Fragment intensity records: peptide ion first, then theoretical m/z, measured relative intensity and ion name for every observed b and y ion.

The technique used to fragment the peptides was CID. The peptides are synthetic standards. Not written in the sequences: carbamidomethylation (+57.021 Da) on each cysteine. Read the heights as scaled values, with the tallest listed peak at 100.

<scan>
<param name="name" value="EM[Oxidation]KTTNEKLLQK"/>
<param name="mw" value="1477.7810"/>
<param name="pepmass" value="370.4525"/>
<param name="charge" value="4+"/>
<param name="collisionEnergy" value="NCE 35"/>
<mz>147.113 194.631 251.173 275.171 277.085 291.512 315.221 325.194 358.877 361.163 364.518 379.742 388.255 401.575 436.764 444.899 450.587 487.287 501.340 537.811</mz>
<intensity>3 5 5 5 5 13 8 8 13 5 3 18 8 37 100 5 13 24 5 5</intensity>
<label>"y1" "y3^2" "y4^2" "y2" "b2" "y7^3" "y5^2" "y8^3" "y9^3" "b6^2" "b9^3" "y6^2" "y3" "y10^3" "y7^2" "b11^3" "y11^3" "y8^2" "y4" "y9^2"</label>
</scan>

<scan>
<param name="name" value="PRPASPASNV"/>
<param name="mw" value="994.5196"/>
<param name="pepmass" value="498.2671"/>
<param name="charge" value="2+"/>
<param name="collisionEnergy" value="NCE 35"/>
<mz>232.129 254.161 255.145 319.161 339.190 382.706 390.198 422.251 439.728 449.741 487.251 509.283 574.283 606.336 677.373 742.373 764.405 878.448</mz>
<intensity>9 25 3 6 8 8 8 14 100 8 28 23 5 3 25 23 12 5</intensity>
<label>"y2" "b2" "b5^2" "y3" "b7^2" "b8^2" "y4" "b4" "b9^2" "y9^2" "y5" "b5" "y6" "b6" "b7" "y8" "b8" "b9"</label>
</scan>

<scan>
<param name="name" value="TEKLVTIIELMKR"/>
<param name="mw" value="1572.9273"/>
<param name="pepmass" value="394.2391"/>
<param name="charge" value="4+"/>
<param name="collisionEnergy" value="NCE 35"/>
<mz>175.119 231.098 263.827 274.173 286.176 301.521 303.214 335.204 336.700 338.694 359.193 368.227 434.254 448.620 451.778 472.277 491.634 502.302 514.305 547.338 551.836 571.345 608.378 672.393 676.381 789.465</mz>
<intensity>2 9 2 11 15 12 3 40 15 7 3 5 6 39 68 8 18 100 1 16 4 16 2 7 7 3</intensity>
<label>"y1" "b2" "y6^3" "y4^2" "b5^2" "y7^3" "y2" "y8^3" "b6^2" "y5^2" "b3" "y9^3" "y3" "y11^3" "y7^2" "b4" "y12^3" "y8^2" "b9^2" "y4" "y9^2" "b5" "y10^2" "b6" "y5" "y6"</label>
</scan>